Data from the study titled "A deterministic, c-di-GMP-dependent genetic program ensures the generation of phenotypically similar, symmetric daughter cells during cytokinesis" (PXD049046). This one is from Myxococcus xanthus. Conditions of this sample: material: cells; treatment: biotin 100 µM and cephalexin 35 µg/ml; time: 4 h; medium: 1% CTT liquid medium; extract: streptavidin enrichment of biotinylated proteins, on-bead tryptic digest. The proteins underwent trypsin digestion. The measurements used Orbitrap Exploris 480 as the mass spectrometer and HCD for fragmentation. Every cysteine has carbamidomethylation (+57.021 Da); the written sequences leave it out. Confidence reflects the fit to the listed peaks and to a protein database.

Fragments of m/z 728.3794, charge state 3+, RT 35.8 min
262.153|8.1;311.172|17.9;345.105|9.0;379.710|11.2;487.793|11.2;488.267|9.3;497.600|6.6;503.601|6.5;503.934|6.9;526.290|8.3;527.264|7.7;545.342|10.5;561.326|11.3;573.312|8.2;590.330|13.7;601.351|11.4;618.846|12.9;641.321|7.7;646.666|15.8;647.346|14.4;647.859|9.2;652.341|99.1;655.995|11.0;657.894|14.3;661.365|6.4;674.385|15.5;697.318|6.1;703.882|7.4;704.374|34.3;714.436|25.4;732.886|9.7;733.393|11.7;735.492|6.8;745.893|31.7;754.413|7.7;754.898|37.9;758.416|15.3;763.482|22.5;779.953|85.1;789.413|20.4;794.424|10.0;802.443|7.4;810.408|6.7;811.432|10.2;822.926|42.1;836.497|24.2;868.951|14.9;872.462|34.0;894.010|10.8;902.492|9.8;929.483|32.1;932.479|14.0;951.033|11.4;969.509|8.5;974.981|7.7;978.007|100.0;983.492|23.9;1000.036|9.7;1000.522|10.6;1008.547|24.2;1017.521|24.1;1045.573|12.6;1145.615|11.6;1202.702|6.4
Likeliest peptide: DIPNVGEEALKDLDESGIIR - confident, 99%
Theoretical neutral mass: 2182.1117 Da
Mass error: +2.1 ppm
Bonds covered: 11 of 19
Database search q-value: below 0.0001
Protein: DNA-directed RNA polymerase subunit beta (rpoB, Q1D7U3)
Precursor neutral mass: 2182.116 Da
Residues the ladder does not order: D1-I2, E7-L10, S16-R20
Fragment ions: y5 (545.342), y6 (674.385), y7 (789.413), y8 (902.492), y9 (1017.521), y10 (1145.615), y10 2+ (573.312), y14 2+ (794.424), y15 2+ (822.926), y16 2+ (872.462), y17 2+ (929.483), y18 2+ (978.007), y18 3+ (652.341), b12 2+ (641.321), int PNV (311.172)